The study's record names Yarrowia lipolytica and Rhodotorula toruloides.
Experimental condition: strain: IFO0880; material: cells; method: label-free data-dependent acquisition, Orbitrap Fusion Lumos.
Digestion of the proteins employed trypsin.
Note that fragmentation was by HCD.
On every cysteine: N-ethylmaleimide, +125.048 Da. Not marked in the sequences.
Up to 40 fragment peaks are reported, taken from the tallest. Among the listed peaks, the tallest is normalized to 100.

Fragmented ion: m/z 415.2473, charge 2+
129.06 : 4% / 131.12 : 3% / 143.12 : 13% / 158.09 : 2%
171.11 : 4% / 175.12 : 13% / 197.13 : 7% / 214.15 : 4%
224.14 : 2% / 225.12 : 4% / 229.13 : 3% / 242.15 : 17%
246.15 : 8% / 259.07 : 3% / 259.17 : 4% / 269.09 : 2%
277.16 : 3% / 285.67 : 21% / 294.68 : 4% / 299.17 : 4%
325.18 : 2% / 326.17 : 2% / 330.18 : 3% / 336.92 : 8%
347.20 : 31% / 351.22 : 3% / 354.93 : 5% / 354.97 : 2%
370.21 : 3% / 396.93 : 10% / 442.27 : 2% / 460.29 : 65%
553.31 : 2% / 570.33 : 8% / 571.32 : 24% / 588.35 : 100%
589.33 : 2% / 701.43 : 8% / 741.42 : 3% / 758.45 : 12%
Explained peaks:
m/z 175.12: y1+ +R
m/z 246.15: y2+ +A
m/z 347.20: y3+ +T
m/z 460.29: y4+ +L
m/z 588.35: y5+ +Q
m/z 294.68: y5++
m/z 701.43: y6+ +I
m/z 351.22: y6++
m/z 758.45: y7+ +G
m/z 129.06: b2+ +AG
m/z 242.15: b3+ +I
m/z 370.21: b4+ +Q
m/z 158.09: y1-NH3+
m/z 229.13: y2-NH3+
m/z 330.18: y3-NH3+
m/z 442.27: y4-H2O+
m/z 570.33: y5-H2O+
m/z 571.32: y5-NH3+
m/z 285.67: y5-H2O++
m/z 741.42: y7-NH3+
m/z 224.14: b3-H2O+
m/z 214.15: a3+
m/z 143.12: internal-GI-CO
m/z 171.11: internal-GI
m/z 299.17: internal-GIQ
Proposed sequence: AGIQLTAR - almost certain, 99%
Theoretical neutral mass: 828.4818 Da
Bonds covered: 7 of 7
Neutral mass: 828.480 Da
Order taken from the database: none